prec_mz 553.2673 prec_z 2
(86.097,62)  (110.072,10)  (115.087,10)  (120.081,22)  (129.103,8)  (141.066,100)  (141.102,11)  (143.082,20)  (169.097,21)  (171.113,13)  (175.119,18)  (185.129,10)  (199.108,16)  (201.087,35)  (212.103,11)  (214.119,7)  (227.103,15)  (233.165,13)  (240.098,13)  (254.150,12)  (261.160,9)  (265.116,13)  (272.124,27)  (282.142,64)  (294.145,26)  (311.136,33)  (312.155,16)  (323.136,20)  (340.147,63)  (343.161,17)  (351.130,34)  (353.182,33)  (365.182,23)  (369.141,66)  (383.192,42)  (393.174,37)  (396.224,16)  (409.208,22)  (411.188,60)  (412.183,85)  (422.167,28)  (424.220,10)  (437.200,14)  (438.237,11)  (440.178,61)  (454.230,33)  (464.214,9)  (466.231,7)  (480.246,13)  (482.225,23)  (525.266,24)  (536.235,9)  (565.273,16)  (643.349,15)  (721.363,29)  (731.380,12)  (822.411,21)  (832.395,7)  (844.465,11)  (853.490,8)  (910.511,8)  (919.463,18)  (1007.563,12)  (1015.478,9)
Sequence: ADPTGVGDAFR
P(correct): 90%
Modifications: none
Formula: C47H72N14O17
Mass error: +0.1 ppm
Bonds covered: 5 of 10
Protein match: Adenosine kinase (adoK, A0ABY3Z800)
Protein positions: 250-260
Protein's organism: Streptomyces rimosus
Neutral mass: 1104.520 Da
Residues the ladder does not order: A1-D2, G5-V6, G7-F10
Marked peaks: immonium F = 120.081, y1 = 175.119, y5 = 565.273, y7 = 721.363, y8 = 822.411, y9 = 919.463

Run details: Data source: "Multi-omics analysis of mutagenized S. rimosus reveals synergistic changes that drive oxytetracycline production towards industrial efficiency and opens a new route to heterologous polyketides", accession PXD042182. Sample source (organism): Streptomyces rimosus subsp. rimosus. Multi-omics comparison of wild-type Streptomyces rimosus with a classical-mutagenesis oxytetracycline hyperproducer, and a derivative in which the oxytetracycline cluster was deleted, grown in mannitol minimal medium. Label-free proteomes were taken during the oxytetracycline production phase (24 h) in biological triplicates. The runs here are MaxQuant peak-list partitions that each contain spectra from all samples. Sample conditions: material: cells. Proteins were subjected to digestion with trypsin. The mass spectrometer was Q Exactive HF. Fragments with a clear isotope pattern were recalculated as singly charged ions.